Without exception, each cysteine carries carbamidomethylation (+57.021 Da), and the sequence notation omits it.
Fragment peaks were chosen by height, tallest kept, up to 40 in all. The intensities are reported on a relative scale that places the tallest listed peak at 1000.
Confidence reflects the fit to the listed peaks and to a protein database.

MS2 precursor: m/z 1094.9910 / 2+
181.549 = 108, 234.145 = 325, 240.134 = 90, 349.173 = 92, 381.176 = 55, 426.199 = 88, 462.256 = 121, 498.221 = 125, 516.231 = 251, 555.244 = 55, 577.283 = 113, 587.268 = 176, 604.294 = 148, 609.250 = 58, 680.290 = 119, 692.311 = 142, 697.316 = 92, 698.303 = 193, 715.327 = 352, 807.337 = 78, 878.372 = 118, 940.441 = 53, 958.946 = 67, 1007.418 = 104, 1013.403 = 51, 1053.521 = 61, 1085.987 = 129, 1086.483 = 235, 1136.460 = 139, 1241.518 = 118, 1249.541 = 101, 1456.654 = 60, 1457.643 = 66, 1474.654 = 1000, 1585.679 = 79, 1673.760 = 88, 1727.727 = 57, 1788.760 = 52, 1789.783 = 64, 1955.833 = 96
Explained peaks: y_2 +SK 234.15 | y_3 +D 349.17 | y_4 +L 462.26 | y_5 +D 577.28 | y_6 +D 692.31 | y_7 +D 807.34 | y_8 +A 878.37 | y_9 +E 1007.42 | y_10 +E 1136.46 | y_11 +L 1249.54 | y_13 +PQ 1474.65 | y_15 +AQ 1673.76 | y_17(2+) +KD 958.95 | b_4 516.23 | b_5 +A 587.27 | b_6 +Q 715.33 | b_8 +PQ 940.44 | b_9 +L 1053.52 | b_15 1727.73 | b_17 +LD 1955.83 | y_13-H2O 1456.65 | y_14-NH3 1585.68 | b_4-H2O 498.22 | b_6-H2O 697.32 | b_6-NH3 698.30 | parent-H2O(2+) 1085.99 | parent-NH3(2+) 1086.48
Plausible peptides:
1) (+42.01)-TEKDAQPQLEEADDDLDSK: 99%
Modified residues: acetylation on the N-terminus
Molecular formula: C89H141N23O41
Precursor error: +0.9 ppm
Intensity explained: 81%
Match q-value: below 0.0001
Measured neutral mass: 2187.967 Da
Residues the ladder does not order: T1-E2, K3-D4, P7-Q8, S18-K19

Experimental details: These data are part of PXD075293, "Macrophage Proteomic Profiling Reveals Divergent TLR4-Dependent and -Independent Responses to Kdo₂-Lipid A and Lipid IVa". Origin (species): Mus musculus. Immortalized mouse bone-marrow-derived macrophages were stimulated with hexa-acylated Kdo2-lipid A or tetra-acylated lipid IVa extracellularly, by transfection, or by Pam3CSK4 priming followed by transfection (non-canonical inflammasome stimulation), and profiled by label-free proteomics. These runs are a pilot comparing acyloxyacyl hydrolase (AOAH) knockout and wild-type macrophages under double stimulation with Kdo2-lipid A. Sample details: strain: immortalized bone-marrow-derived macrophages (iBMDM); material: cells; genotype: wild type; treatment: Pam3CSK4 priming then transfected Kdo2-lipid A (double stimulation); time: 6 h priming then 24 h transfection. Protease: trypsin. Instrument = LTQ Orbitrap Elite; fragmentation = HCD.